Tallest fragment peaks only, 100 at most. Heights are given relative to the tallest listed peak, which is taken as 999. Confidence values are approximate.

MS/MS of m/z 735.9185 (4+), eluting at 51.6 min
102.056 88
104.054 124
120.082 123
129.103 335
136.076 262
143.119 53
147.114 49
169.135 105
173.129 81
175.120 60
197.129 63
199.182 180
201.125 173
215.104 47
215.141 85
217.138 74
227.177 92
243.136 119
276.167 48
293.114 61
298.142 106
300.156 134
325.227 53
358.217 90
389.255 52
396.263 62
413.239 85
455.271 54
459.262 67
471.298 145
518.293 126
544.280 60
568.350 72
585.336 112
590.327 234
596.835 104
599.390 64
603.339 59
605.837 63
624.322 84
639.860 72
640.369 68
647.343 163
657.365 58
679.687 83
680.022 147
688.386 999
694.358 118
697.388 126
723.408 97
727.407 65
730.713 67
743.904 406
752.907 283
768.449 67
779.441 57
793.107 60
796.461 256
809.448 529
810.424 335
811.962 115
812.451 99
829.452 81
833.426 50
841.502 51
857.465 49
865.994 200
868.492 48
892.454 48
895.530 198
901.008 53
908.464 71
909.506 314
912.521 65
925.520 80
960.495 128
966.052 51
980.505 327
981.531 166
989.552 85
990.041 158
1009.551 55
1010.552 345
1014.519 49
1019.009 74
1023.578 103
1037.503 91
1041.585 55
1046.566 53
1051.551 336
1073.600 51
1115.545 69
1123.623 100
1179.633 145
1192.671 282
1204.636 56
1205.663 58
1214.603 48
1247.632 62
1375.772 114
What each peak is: 688.39 (y12++) | 809.45 (y14++) | 743.90 (y13-H2O++) | 1010.55 (b10) | 1051.55 (y9) | 129.10 (a2) | 980.51 (y8) | 909.51 (y16++) | 752.91 (y13++) | 1192.67 (b12-H2O) | 136.08 (immonium Y) | 796.46 (b8) | 590.33 (y10++) | 865.99 (y15++) | 895.53 (b9) | 199.18 (internal-IL-CO) | 201.13 (internal-LS) | 647.34 (y5) | 1179.63 (y10) | 697.39 (b7) | 518.29 (y4) | 243.14 (internal-LE) | 1375.77 (y12) | 169.14 (internal-PV-CO) | 1023.58 (y18++) | 1123.62 (b11) | 227.18 (internal-IL) | 102.06 (immonium E) | 215.14 (internal-IT) | 173.13 (internal-LS-CO) | 829.45 (y22+++) | 568.35 (b6) | 639.86 (y11++) | 459.26 (y12+++) | 197.13 (internal-PV) | 396.26 (internal-PVKA) | 293.11 (internal-YE) | 175.12 (y1) | 779.44 (b8-NH3) | 455.27 (b5) | 901.01 (y16-NH3++) | 325.23 (internal-PVK) | 389.26 (y3) | 966.05 (y17++) | 857.47 (y15-NH3++) | 276.17 (y2) | 215.10 (internal-VD)
Interpretation: VGIGQLEVVDLSILEPVKAGLYEEITR
Assignment confidence: near certain, 99%
Modifications: none | Elemental formula: C133H222N32O42 | Share of listed intensity explained: 64% | Backbone bonds with an ion: 20 of 26 | Organism: Nitratidesulfovibrio vulgaris | Measured neutral mass: 2939.645 Da | Order taken from the database: V1-Q5, G20-Y22

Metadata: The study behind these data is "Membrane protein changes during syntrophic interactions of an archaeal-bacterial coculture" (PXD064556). Species listed for the study: Nitratidesulfovibrio vulgaris str. Hildenborough and Methanococcus maripaludis S2. Sample details: material: whole cells; medium: CCMA medium, anaerobic, 37 °C; time: stationary phase. enzyme=trypsin. Measured on Orbitrap Exploris 480 (HCD).